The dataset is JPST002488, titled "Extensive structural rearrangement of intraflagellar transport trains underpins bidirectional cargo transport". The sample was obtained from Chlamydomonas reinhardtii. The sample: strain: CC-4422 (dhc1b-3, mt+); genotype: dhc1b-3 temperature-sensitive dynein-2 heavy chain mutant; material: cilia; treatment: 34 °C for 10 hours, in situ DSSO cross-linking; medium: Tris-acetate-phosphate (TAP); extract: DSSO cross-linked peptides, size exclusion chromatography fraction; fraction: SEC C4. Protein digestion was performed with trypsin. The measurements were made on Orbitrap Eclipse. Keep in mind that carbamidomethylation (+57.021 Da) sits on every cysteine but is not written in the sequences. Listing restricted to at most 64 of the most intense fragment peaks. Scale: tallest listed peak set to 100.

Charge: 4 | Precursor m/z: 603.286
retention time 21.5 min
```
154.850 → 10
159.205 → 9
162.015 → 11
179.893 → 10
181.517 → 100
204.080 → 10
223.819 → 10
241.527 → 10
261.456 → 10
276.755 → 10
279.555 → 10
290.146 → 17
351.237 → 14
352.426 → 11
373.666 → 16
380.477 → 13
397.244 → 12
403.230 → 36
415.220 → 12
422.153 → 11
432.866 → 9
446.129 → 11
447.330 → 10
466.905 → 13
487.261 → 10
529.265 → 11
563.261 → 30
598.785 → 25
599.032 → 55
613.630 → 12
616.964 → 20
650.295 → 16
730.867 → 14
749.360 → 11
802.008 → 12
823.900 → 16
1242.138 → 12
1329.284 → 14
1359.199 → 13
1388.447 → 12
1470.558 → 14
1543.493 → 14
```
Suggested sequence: CAARPYKEGQLSVGENSCLDR
Posterior probability: 90%
Could also be: n/a
Modifications: only the fixed ones
Backbone bonds with an ion: 6 of 20
Precursor neutral mass: 2409.115 Da
Peak assignments: 204.08 a2, 290.15 y2, 373.67 y6-18^2+, 403.23 y3, 563.26 y4, 598.79 p-18^4+, 599.03 p-17^4+, 650.30 y5, 730.87 b13^2+, 823.90 b15^2+